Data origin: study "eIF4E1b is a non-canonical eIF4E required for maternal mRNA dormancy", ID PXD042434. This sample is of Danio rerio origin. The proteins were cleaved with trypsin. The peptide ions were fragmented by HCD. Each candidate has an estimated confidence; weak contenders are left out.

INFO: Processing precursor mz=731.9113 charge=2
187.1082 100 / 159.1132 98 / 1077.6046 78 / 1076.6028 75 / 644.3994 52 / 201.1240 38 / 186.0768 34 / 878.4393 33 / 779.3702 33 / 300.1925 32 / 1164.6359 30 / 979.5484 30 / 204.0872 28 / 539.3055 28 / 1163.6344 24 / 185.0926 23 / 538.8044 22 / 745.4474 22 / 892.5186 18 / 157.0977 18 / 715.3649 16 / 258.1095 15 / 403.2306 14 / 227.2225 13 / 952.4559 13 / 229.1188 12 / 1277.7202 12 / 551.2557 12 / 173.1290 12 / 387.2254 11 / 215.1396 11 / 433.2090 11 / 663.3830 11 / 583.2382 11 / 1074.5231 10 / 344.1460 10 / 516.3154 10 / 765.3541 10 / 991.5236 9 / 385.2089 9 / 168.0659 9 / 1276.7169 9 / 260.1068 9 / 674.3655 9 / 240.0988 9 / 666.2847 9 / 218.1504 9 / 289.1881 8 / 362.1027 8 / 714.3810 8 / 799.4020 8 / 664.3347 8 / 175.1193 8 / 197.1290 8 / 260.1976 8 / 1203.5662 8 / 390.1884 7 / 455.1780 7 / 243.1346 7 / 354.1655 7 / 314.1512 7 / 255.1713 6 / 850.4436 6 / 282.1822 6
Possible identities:
  SVLSPSFTPTSVIK, secure
Modifications: none; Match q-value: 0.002; Source protein: Eukaryotic translation initiation factor 4E transporter isoform X1 (eif4enif1, A0AC58JRD3); Cleavage: one end was not made by the enzyme
Annotated peaks: {"157.10": "SP-CO internal", "159.11": "a2", "173.13": "LS-CO internal", "185.09": "SP internal", "187.11": "b2", "201.12": "LS internal", "260.20": "y2", "282.18": "b3-H2O", "300.19": "b3", "385.21": "LSPS internal", "387.23": "b4", "433.21": "PSFT internal", "538.80": "y10^2", "539.31": "y10^2 13C", "644.40": "y6", "745.45": "y7", "892.52": "y8", "979.55": "y9", "1076.60": "y10", "1077.60": "y10 13C", "1163.63": "y11", "1164.64": "y11 13C", "1276.72": "y12", "1277.72": "y12 13C"}